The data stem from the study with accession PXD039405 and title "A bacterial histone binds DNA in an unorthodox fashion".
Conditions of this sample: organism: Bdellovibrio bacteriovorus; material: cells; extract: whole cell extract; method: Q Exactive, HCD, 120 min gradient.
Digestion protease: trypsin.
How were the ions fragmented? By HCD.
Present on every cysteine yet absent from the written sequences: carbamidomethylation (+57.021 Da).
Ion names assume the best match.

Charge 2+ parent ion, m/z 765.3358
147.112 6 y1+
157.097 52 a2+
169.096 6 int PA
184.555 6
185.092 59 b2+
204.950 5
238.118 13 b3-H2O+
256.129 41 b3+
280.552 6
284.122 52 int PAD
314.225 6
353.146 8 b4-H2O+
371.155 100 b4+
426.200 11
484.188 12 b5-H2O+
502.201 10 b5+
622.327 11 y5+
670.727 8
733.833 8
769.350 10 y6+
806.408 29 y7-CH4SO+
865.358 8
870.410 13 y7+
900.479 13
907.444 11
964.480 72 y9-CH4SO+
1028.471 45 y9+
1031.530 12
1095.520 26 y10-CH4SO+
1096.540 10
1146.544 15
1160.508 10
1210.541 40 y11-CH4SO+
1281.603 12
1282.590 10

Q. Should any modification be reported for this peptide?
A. Yes, it is modified: oxidation on M9 and oxidation on M12.

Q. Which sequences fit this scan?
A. SPADMGTTM[Oxidation]QSM[Oxidation]LK, high, 99%

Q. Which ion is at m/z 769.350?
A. The signal at m/z 769.350 is annotated y6+: the last 6 residues (MQSMLK), charge 1+.